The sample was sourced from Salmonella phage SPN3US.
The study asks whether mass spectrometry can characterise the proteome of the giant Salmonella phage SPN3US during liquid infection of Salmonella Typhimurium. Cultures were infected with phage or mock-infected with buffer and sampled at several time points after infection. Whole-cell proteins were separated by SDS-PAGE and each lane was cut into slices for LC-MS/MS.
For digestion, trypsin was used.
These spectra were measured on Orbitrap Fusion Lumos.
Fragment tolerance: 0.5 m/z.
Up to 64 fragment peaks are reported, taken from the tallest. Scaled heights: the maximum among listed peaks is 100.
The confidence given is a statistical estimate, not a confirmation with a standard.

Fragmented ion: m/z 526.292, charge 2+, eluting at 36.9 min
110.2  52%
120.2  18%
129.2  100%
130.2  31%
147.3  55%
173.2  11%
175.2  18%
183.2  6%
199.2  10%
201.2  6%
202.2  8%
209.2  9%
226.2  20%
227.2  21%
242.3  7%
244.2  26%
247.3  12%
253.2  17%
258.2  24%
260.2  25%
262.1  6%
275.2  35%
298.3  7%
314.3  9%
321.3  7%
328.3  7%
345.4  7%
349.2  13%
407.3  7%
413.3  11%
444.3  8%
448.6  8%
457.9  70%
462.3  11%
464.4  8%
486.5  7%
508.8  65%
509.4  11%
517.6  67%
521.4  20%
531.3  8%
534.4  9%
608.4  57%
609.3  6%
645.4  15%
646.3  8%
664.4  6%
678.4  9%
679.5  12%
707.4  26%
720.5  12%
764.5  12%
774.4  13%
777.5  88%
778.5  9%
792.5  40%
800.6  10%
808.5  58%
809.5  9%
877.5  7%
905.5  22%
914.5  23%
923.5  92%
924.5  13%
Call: KDTVSGGFIK, probability 99%
Chemical formula: C47H78N12O15
Calculated monoisotopic mass: 1050.5710 Da
Explained intensity: 55%
Bonds covered: 9 of 9
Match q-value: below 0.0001
From protein: Uncharacterized protein (SPN3US_0054, G5DEE7)
Residues: 194-203
Protein's organism: Salmonella phage
Precursor neutral mass: 1050.569 Da
Labelled peaks:
- y1-H2O, 129.2
- y9, 923.5
- prec-H2O++, 517.6
- y8, 808.5
- y6, 608.4
- y1, 147.3
- b8, 792.5
- y7, 707.4
- b2, 244.2
- y2, 260.2
- b9, 905.5
- b2-NH3, 227.2
- b2-H2O, 226.2
- y5, 521.4
- imm. F, 120.2
- b7, 645.4
- b8-H2O, 774.4
- y9 isotope, 924.5
- a8, 764.5
- y9++, 462.3
- y8 isotope, 809.5
- b5, 531.3
- b4, 444.3
- y4, 464.4
- b7 isotope, 646.3
- y3, 407.3
- a9, 877.5
- b3-NH3, 328.3
- y2-H2O, 242.3
- y6 isotope, 609.3